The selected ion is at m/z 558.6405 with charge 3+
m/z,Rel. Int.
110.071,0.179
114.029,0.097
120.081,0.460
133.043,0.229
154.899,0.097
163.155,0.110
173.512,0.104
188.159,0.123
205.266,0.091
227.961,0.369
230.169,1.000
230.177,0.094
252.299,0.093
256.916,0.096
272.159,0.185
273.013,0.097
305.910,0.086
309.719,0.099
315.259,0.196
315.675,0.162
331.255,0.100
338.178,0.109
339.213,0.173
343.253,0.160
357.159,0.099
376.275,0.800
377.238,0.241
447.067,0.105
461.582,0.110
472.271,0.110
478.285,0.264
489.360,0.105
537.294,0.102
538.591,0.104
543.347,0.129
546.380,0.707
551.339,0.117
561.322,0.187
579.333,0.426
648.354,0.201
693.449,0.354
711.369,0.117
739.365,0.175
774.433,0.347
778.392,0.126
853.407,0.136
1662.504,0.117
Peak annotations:
y1 +K[TMT6plex] 376.275
y2 +L 489.360
y3 +G 546.380
y4 +F 693.449
b1 +[TMT6plex]-F 377.238
b2 +T 478.285
b3 +T 579.333
b4 +C[Carbamidomethyl] 739.365
b5 +N 853.407
b3-H2O 561.322
a3 551.339
a4 711.369
Imm-F 120.081
Imm-C(cam) 133.043
whole tag 230.169
Interpretation: [TMT6plex]-FTTC[Carbamidomethyl]NQFGLK[TMT6plex]
Confidence: confident
Chemical formula: C70[13C]8H122N16[15N]2O20S
Precursor mass error: -0.9 ppm
Explained intensity: 55%
Bond coverage: 9 of 9
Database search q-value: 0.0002
Source protein: Serine protease ndl (ndl, P98159)
Residues: 2227-2236
Protein's organism: Drosophila melanogaster

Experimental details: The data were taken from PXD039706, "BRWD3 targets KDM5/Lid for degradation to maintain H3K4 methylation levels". Material from Drosophila melanogaster was analysed. Sample details: material: embryos; time: 18-24 h after egg laying; extract: anti-HA immunoprecipitation; mixed conditions: BRWD3-HA IP and Oregon-R control IP, 3 replicates each. The enzyme used for digestion was trypsin. Acquired on Orbitrap Fusion with HCD.